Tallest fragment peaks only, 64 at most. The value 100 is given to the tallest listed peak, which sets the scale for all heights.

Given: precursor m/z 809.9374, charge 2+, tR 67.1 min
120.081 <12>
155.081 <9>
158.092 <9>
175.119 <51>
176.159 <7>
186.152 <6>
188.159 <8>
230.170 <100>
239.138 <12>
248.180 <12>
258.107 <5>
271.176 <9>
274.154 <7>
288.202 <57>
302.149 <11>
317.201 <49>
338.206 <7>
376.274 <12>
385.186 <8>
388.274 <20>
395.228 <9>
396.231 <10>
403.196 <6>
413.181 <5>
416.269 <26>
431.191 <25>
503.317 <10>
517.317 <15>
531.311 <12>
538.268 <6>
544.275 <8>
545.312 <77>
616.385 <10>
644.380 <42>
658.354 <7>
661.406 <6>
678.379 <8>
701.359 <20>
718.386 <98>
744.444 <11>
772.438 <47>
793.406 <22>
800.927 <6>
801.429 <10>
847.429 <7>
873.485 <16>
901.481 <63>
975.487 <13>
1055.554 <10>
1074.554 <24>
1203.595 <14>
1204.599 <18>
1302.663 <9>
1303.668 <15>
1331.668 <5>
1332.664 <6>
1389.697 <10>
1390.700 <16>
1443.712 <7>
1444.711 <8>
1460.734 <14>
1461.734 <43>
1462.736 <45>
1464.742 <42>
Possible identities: {"[TMT6plex]-SVEVQEPGFELR": "firm"}
Mods: a TMT 6/10/11-plex tag on the N-terminus
Chemical formula: C69[13C]4H116N17[15N]O23
Theoretical neutral mass: 1617.8565 Da
Error: +2.3 ppm
Matched intensity: 72%
Backbone bonds with an ion: 9 of 11
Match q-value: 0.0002
Measured neutral mass: 1617.860 Da
Peak assignments: 230.170 is tag ion, 718.386 is y6, 545.312 is b3, 901.481 is b6, 288.202 is y2, 175.119 is y1, 317.201 is b1, 772.438 is b5, 644.380 is b4, 416.269 is b2, 431.191 is internal EPGF, 1074.554 is y9, 388.274 is a2, 701.359 is y6-NH3, 1204.599 is y10+i, 873.485 is a6, 1303.668 is a10, 517.317 is a3, 1203.595 is y10, 975.487 is y8, 120.081 is imm(F), 744.444 is a5, 302.149 is internal PGF, 1055.554 is b8, 801.429 is prec-H2O²⁺+i, 616.385 is a4, 158.092 is y1-NH3, 271.176 is y2-NH3, 1302.663 is y11, 155.081 is internal PG, 544.275 is internal PGFEL, 847.429 is y7, 1332.664 is b10+i, 800.927 is prec-H2O²⁺, 258.107 is internal QE, 1331.668 is b10

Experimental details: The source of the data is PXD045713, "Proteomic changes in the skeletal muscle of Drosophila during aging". Species of origin: Drosophila melanogaster. Digestion enzyme: trypsin. Fragment spectra were generated by HCD and measured on Orbitrap Fusion.